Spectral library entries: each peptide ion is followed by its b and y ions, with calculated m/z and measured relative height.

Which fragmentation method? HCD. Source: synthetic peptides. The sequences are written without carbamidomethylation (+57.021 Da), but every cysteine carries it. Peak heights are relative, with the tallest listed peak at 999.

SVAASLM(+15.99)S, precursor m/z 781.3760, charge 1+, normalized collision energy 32
[
  mz 529.298 intensity 170 = b6
  mz 416.214 intensity 150 = b5
  mz 366.169 intensity 300 = y3
  mz 329.182 intensity 220 = b4
  mz 258.145 intensity 589 = b3
  mz 253.085 intensity 999 = y2
  mz 187.108 intensity 260 = b2
]

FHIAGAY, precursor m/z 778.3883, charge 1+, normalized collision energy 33
[
  mz 631.320 intensity 60 = y6
  mz 597.314 intensity 140 = b6
  mz 526.277 intensity 70 = b5
  mz 469.256 intensity 100 = b4
  mz 398.219 intensity 609 = b3
  mz 285.135 intensity 999 = b2
  mz 182.081 intensity 60 = y1
]

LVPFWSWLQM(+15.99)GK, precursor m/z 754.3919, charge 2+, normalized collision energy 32
[
  mz 1295.624 intensity 320 = y10
  mz 1198.571 intensity 240 = y9
  mz 1051.503 intensity 869 = y8
  mz 865.424 intensity 679 = y7
  mz 778.392 intensity 360 = y6
  mz 697.850 intensity 40 = y11(2+)
  mz 648.316 intensity 999 = y10(2+)
  mz 643.360 intensity 20 = b5
  mz 599.789 intensity 30 = y9(2+)
  mz 592.312 intensity 330 = y5
  mz 526.255 intensity 70 = y8(2+)
  mz 479.228 intensity 220 = y4
  mz 351.170 intensity 220 = y3
  mz 310.213 intensity 20 = b3
  mz 213.160 intensity 210 = b2
  mz 204.134 intensity 100 = y2
  mz 147.113 intensity 30 = y1
]

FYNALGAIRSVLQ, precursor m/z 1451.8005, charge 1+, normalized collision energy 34
[
  mz 1305.731 intensity 999 = b12
  mz 1304.732 intensity 90 = y12
  mz 1192.647 intensity 280 = b11
  mz 1141.669 intensity 110 = y11
  mz 1093.579 intensity 230 = b10
  mz 1027.626 intensity 240 = y10
  mz 1006.547 intensity 699 = b9
  mz 956.589 intensity 200 = y9
  mz 850.446 intensity 200 = b8
  mz 843.505 intensity 220 = y8
  mz 786.483 intensity 140 = y7
  mz 737.362 intensity 410 = b7
  mz 715.446 intensity 90 = y6
  mz 666.325 intensity 150 = b6
  mz 609.303 intensity 210 = b5
  mz 602.362 intensity 220 = y5
  mz 496.219 intensity 679 = b4
  mz 425.182 intensity 619 = b3
  mz 311.139 intensity 200 = b2
  mz 260.160 intensity 110 = y2
]

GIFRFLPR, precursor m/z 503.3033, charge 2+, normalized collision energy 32
[
  mz 831.488 intensity 195 = b7
  mz 734.435 intensity 999 = b6
  mz 688.425 intensity 33 = y5
  mz 621.351 intensity 261 = b5
  mz 532.324 intensity 782 = y4
  mz 474.282 intensity 304 = b4
  mz 418.250 intensity 141 = y6(2+)
  mz 416.247 intensity 22 = b7(2+)
  mz 385.256 intensity 239 = y3
  mz 344.716 intensity 65 = y5(2+)
  mz 318.181 intensity 65 = b3
  mz 272.172 intensity 510 = y2
  mz 175.119 intensity 630 = y1
  mz 171.113 intensity 250 = b2
]

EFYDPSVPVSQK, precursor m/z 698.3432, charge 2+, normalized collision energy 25
[
  mz 1119.568 intensity 200 = y10
  mz 956.505 intensity 260 = y9
  mz 841.478 intensity 999 = y8
  mz 838.362 intensity 80 = b7
  mz 744.425 intensity 80 = y7
  mz 657.393 intensity 70 = y6
  mz 560.288 intensity 30 = y10(2+)
  mz 558.325 intensity 919 = y5
  mz 555.209 intensity 140 = b4
  mz 478.756 intensity 60 = y9(2+)
  mz 461.272 intensity 10 = y4
  mz 440.182 intensity 50 = b3
  mz 421.243 intensity 509 = y8(2+)
  mz 362.203 intensity 120 = y3
  mz 277.118 intensity 420 = b2
  mz 275.171 intensity 20 = y2
  mz 147.113 intensity 20 = y1
]

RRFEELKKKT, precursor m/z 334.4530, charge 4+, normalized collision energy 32
[
  mz 959.542 intensity 30 = b7
  mz 831.447 intensity 60 = b6
  mz 718.363 intensity 40 = b5
  mz 544.322 intensity 310 = b8(2+)
  mz 504.350 intensity 50 = y4
  mz 480.275 intensity 320 = b7(2+)
  mz 416.227 intensity 110 = b6(2+)
  mz 405.916 intensity 140 = b9(3+)
  mz 376.255 intensity 100 = y3
  mz 363.217 intensity 80 = b8(3+)
  mz 359.685 intensity 999 = b5(2+)
  mz 309.221 intensity 60 = y5(2+)
  mz 295.164 intensity 669 = b4(2+)
  mz 248.160 intensity 100 = y2
  mz 230.643 intensity 50 = b3(2+)
  mz 157.108 intensity 50 = b2(2+)
  mz 120.066 intensity 160 = y1
]

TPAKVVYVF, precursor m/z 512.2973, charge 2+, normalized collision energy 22
[
  mz 922.540 intensity 30 = y8
  mz 858.508 intensity 999 = b8
  mz 825.487 intensity 110 = y7
  mz 759.440 intensity 799 = b7
  mz 754.450 intensity 20 = y6
  mz 596.377 intensity 180 = b6
  mz 497.308 intensity 40 = b5
  mz 461.773 intensity 250 = y8(2+)
  mz 429.758 intensity 659 = b8(2+)
  mz 428.218 intensity 50 = y3
  mz 398.240 intensity 30 = b4
  mz 380.224 intensity 260 = b7(2+)
  mz 270.145 intensity 10 = b3
  mz 265.155 intensity 270 = y2
  mz 199.108 intensity 50 = b2
  mz 166.086 intensity 919 = y1
]